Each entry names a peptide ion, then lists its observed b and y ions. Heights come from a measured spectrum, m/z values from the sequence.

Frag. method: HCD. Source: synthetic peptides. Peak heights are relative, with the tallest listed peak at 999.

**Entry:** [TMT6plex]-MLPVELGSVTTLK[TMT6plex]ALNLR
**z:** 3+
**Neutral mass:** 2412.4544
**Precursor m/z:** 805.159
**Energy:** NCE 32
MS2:
	175.119 ... 130 <y(1)>
	288.203 ... 20 <y(2)>
	361.211 ... 300 <b(1)>
	402.246 ... 50 <y(3)>
	472.316 ... 20 <y(6)²⁺>
	474.295 ... 569 <b(2)>
	515.330 ... 30 <y(4)>
	528.858 ... 20 <y(7)²⁺>
	579.382 ... 50 <y(8)²⁺>
	586.367 ... 90 <y(5)>
	629.906 ... 110 <y(9)²⁺>
	670.416 ... 80 <b(4)>
	679.440 ... 40 <y(10)²⁺>
	722.956 ... 40 <y(11)²⁺>
	751.467 ... 100 <y(12)²⁺>
	808.009 ... 210 <y(13)²⁺>
	872.530 ... 90 <y(14)²⁺>
	912.543 ... 60 <b(6)>
	914.555 ... 130 <b(13)²⁺>
	922.064 ... 40 <y(15)²⁺>
	943.625 ... 70 <y(6)>
	950.073 ... 70 <b(14)²⁺>
	969.564 ... 30 <b(7)>
	970.591 ... 999 <y(16)²⁺>
	1006.615 ... 80 <b(15)²⁺>
	1027.133 ... 270 <y(17)²⁺>
	1063.637 ... 70 <b(16)²⁺>
	1120.179 ... 120 <b(17)²⁺>
	1155.665 ... 20 <b(9)>
	1157.757 ... 60 <y(8)>
	1256.712 ... 10 <b(10)>
	1258.804 ... 100 <y(9)>
	1357.873 ... 20 <y(10)>
	1444.905 ... 20 <y(11)>
	1501.926 ... 40 <y(12)>
	1615.010 ... 10 <y(13)>

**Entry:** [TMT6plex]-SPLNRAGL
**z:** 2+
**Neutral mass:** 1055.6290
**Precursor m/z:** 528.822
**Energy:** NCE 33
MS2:
	132.102 ... 150 <y(1)>
	189.123 ... 290 <y(2)>
	260.160 ... 80 <y(3)>
	317.202 ... 999 <b(1)>
	370.724 ... 70 <y(7)²⁺>
	399.245 ... 769 <b(5)²⁺>
	414.255 ... 30 <b(2)>
	416.262 ... 50 <y(4)>
	434.764 ... 170 <b(6)²⁺>
	463.274 ... 170 <b(7)²⁺>
	527.339 ... 480 <b(3)>
	641.382 ... 200 <b(4)>
	643.389 ... 60 <y(6)>
	740.441 ... 919 <y(7)>

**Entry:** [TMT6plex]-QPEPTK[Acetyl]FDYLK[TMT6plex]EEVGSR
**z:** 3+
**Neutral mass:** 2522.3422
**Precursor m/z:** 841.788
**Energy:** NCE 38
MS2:
	120.081 ... 60 <imm. F>
	175.119 ... 180 <y(1)>
	262.151 ... 20 <y(2)>
	319.172 ... 90 <y(3)>
	358.229 ... 999 <b(1)>
	418.241 ... 180 <y(4)>
	455.282 ... 30 <b(2)>
	517.296 ... 40 <y(7)²⁺>
	547.283 ... 90 <y(5)>
	573.838 ... 40 <y(8)²⁺>
	584.324 ... 270 <b(3)>
	655.369 ... 509 <y(9)²⁺>
	676.326 ... 60 <y(6)>
	712.883 ... 30 <y(10)²⁺>
	782.425 ... 70 <b(5)>
	786.417 ... 40 <y(11)²⁺>
	871.470 ... 60 <y(12)²⁺>
	921.994 ... 30 <y(13)²⁺>
	924.519 ... 40 <b(11)²⁺>
	952.530 ... 50 <b(6)>
	970.520 ... 300 <y(14)²⁺>
	989.040 ... 30 <b(12)²⁺>
	1033.584 ... 40 <y(7)>
	1035.041 ... 20 <y(15)²⁺>
	1053.562 ... 30 <b(13)²⁺>
	1083.568 ... 280 <y(16)²⁺>
	1146.668 ... 30 <y(8)>
	1175.123 ... 40 <b(16)²⁺>
	1214.625 ... 70 <b(8)>
	1309.731 ... 70 <y(9)>
	1424.758 ... 30 <y(10)>
	1571.827 ... 30 <y(11)>

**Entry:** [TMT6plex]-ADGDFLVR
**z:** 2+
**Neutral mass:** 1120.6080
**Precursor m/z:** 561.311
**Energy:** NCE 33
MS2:
	175.119 ... 809 <y(1)>
	274.187 ... 30 <y(2)>
	301.207 ... 90 <b(1)>
	387.271 ... 30 <y(3)>
	416.234 ... 390 <b(2)>
	473.256 ... 20 <b(3)>
	534.340 ... 999 <y(4)>
	588.283 ... 989 <b(4)>
	649.367 ... 20 <y(5)>
	706.388 ... 360 <y(6)>
	735.351 ... 460 <b(5)>
	821.415 ... 110 <y(7)>
	848.435 ... 519 <b(6)>
	947.504 ... 220 <b(7)>

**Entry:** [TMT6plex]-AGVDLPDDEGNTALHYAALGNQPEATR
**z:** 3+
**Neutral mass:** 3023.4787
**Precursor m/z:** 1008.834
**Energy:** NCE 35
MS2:
	175.119 ... 150 <y(1)>
	276.167 ... 40 <y(2)>
	301.207 ... 140 <b(1)>
	347.204 ... 140 <y(3)>
	358.229 ... 100 <b(2)>
	457.297 ... 150 <b(3)>
	476.246 ... 20 <y(4)>
	572.324 ... 999 <b(4)>
	685.408 ... 809 <b(5)>
	701.358 ... 70 <y(6)>
	714.355 ... 50 <y(13)²⁺>
	782.461 ... 20 <b(6)>
	815.401 ... 70 <y(7)>
	867.928 ... 90 <b(15)²⁺>
	872.422 ... 380 <y(8)>
	897.488 ... 200 <b(7)>
	949.460 ... 40 <b(16)²⁺>
	984.979 ... 60 <b(17)²⁺>
	985.506 ... 330 <y(9)>
	1012.515 ... 300 <b(8)>
	1020.497 ... 50 <b(18)²⁺>
	1056.543 ... 350 <y(10)>
	1064.506 ... 20 <y(20)²⁺>
	1127.580 ... 669 <y(11)>
	1141.557 ... 180 <b(9)>
	1162.571 ... 30 <b(21)²⁺>
	1198.579 ... 120 <b(10)>
	1227.088 ... 20 <y(23)²⁺>
	1290.644 ... 639 <y(12)>
	1312.622 ... 80 <b(11)>
	1413.670 ... 70 <b(12)>
	1427.703 ... 310 <y(13)>
	1484.707 ... 150 <b(13)>
	1540.787 ... 90 <y(14)>
	1597.791 ... 180 <b(14)>
	1611.824 ... 50 <y(15)>

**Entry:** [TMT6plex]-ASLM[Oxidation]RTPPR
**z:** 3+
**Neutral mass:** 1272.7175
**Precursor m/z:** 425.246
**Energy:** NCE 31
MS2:
	175.119 ... 579 <y(1)>
	185.116 ... 160 <y(3)²⁺>
	235.640 ... 60 <y(4)²⁺>
	272.172 ... 120 <y(2)>
	301.207 ... 110 <b(1)>
	313.690 ... 120 <y(5)²⁺>
	369.224 ... 999 <y(3)>
	388.239 ... 569 <b(2)>
	402.734 ... 180 <b(5)²⁺>
	453.257 ... 330 <b(6)²⁺>
	470.272 ... 649 <y(4)>
	487.266 ... 20 <y(8)²⁺>
	501.323 ... 709 <b(3)>
	501.784 ... 20 <b(7)²⁺>
	550.310 ... 80 <b(8)²⁺>
	648.359 ... 70 <b(4)>

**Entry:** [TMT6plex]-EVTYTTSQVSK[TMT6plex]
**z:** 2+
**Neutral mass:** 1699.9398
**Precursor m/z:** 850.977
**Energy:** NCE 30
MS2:
	359.213 ... 968 <b(1)>
	376.276 ... 550 <y(1)>
	458.281 ... 999 <b(2)>
	463.308 ... 948 <y(2)>
	559.329 ... 785 <b(3)>
	562.376 ... 560 <y(3)>
	690.435 ... 255 <y(4)>
	722.392 ... 642 <b(4)>
	777.467 ... 449 <y(5)>
	823.440 ... 469 <b(5)>
	878.514 ... 459 <y(6)>
	924.488 ... 296 <b(6)>
	979.562 ... 601 <y(7)>
	1011.520 ... 153 <b(7)>
	1139.578 ... 255 <b(8)>
	1142.625 ... 550 <y(8)>
	1238.647 ... 326 <b(9)>
	1243.673 ... 652 <y(9)>
	1342.742 ... 347 <y(10)>

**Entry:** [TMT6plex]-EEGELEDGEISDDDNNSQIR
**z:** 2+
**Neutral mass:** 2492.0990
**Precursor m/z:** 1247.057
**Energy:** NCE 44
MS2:
	175.119 ... 649 <y(1)>
	288.203 ... 120 <y(2)>
	359.213 ... 739 <b(1)>
	416.262 ... 110 <y(3)>
	488.255 ... 500 <b(2)>
	503.294 ... 220 <y(4)>
	545.277 ... 310 <b(3)>
	617.337 ... 110 <y(5)>
	674.319 ... 999 <b(4)>
	731.379 ... 799 <y(6)>
	787.404 ... 250 <b(5)>
	846.406 ... 390 <y(7)>
	916.446 ... 250 <b(6)>
	961.433 ... 380 <y(8)>
	1031.473 ... 390 <b(7)>
	1076.460 ... 60 <y(9)>
	1088.495 ... 200 <b(8)>
	1163.492 ... 60 <y(10)>
	1217.537 ... 180 <b(9)>
	1276.576 ... 70 <y(11)>
	1462.641 ... 130 <y(13)>

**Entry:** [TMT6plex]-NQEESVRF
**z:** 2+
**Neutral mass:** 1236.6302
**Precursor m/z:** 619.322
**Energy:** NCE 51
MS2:
	166.086 ... 90 <y(1)>
	322.187 ... 120 <y(2)>
	344.213 ... 799 <b(1)>
	472.272 ... 849 <b(2)>
	508.288 ... 120 <y(4)>
	601.314 ... 999 <b(3)>
	637.330 ... 80 <y(5)>
	730.357 ... 659 <b(4)>
	817.389 ... 160 <b(5)>

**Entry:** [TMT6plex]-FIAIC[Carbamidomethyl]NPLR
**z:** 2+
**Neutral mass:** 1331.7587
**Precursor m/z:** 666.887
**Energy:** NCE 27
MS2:
	175.119 ... 869 <y(1)>
	377.239 ... 999 <b(1)>
	385.256 ... 220 <y(3)>
	490.323 ... 549 <b(2)>
	499.299 ... 80 <y(4)>
	561.360 ... 360 <b(3)>
	659.329 ... 280 <y(5)>
	674.444 ... 390 <b(4)>
	772.413 ... 240 <y(6)>
	834.474 ... 190 <b(5)>
	843.451 ... 529 <y(7)>
	948.517 ... 420 <b(6)>
	956.535 ... 450 <y(8)>
	1158.654 ... 220 <b(8)>

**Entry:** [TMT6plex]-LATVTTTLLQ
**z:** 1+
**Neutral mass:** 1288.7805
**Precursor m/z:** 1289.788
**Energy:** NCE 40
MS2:
	147.076 ... 40 <y(1)>
	260.160 ... 30 <y(2)>
	343.254 ... 809 <b(1)>
	414.291 ... 909 <b(2)>
	515.339 ... 999 <b(3)>
	614.407 ... 340 <b(4)>
	715.455 ... 210 <b(5)>
	816.503 ... 70 <b(6)>
	917.551 ... 30 <b(7)>